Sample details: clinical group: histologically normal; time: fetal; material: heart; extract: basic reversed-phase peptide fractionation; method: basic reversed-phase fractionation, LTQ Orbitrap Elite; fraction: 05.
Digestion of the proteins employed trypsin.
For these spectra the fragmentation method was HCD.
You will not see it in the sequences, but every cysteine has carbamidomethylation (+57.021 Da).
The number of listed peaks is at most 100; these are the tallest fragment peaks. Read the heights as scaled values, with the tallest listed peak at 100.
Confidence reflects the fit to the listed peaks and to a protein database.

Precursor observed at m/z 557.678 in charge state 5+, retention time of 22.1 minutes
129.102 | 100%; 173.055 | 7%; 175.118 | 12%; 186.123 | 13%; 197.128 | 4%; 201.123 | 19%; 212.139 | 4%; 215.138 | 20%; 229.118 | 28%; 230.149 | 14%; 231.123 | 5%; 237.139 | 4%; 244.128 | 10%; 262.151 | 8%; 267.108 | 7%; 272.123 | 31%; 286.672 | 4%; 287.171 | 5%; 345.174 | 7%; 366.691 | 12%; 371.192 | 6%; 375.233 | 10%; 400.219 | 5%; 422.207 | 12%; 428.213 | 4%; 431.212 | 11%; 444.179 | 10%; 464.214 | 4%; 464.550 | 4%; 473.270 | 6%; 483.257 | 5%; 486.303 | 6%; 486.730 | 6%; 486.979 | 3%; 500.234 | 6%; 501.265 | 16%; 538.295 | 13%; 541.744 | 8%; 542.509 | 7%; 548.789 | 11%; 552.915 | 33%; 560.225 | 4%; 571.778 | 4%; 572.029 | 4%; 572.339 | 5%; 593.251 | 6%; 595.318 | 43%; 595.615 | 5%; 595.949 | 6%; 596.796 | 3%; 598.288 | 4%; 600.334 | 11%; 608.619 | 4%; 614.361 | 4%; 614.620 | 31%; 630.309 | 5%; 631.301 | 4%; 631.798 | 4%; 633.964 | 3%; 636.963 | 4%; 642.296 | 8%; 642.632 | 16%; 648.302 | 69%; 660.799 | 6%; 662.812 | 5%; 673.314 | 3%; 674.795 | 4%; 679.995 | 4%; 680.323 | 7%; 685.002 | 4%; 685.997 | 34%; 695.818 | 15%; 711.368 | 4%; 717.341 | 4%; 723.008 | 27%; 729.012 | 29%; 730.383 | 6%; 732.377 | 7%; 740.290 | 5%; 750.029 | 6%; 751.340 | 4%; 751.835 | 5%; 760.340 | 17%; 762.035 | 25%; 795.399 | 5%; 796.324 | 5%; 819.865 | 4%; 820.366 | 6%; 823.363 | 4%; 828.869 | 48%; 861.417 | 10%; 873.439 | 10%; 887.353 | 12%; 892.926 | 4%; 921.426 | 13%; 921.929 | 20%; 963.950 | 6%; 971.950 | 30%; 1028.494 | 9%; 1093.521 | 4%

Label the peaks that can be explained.
175.12 y1
262.15 y2
375.23 y3
538.30 y4
595.32 y5
732.38 y6
366.69 y6^2
861.42 y7
431.21 y7^2
631.30 y10^2
695.82 y11^2
464.21 y11^3
760.34 y12^2
828.87 y13^2
552.92 y13^3
595.62 y14^3
921.43 y15^2
614.62 y15^3
971.95 y16^2
648.30 y16^3
1028.49 y17^2
686.00 y17^3
729.01 y18^3
762.04 y19^3
230.15 b2
345.17 b3
501.27 b5
600.33 b6
685.00 b18^3
422.21 y7-H2O^2
751.34 y12-H2O^2
819.87 y13-H2O^2
212.14 b2-H2O
483.26 b5-H2O
711.37 b7-H2O
473.27 a5
572.34 a6
173.06 int. DG
186.12 int. GK
197.13 int. IT-H2O
201.12 int. IS
215.14 int. IT
229.12 int. VE
244.13 int. KD
267.11 int. HE
272.12 int. DGV
287.17 int. TGK
371.19 int. DGVV
400.22 int. KDGV
464.55 y11^3 M+1
595.95 y14^3 M+1
631.80 y10^2 M+1
751.84 y12-H2O^2 M+1
820.37 y13-H2O^2 M+1
921.93 y15^2 M+1

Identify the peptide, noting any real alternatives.
TKDGVVEITGKHEERQ[Deamidated]DEHGYISR, probability 0.99

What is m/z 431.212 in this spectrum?
At m/z 431.212: y7^2, corresponding to the last 7 residues (EHGYISR), charge 2+.

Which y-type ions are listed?
y1, y2, y3, y4, y5, y6, y7, y10, y11, y12, y13, y14, y15, y16, y17, y18 and y19.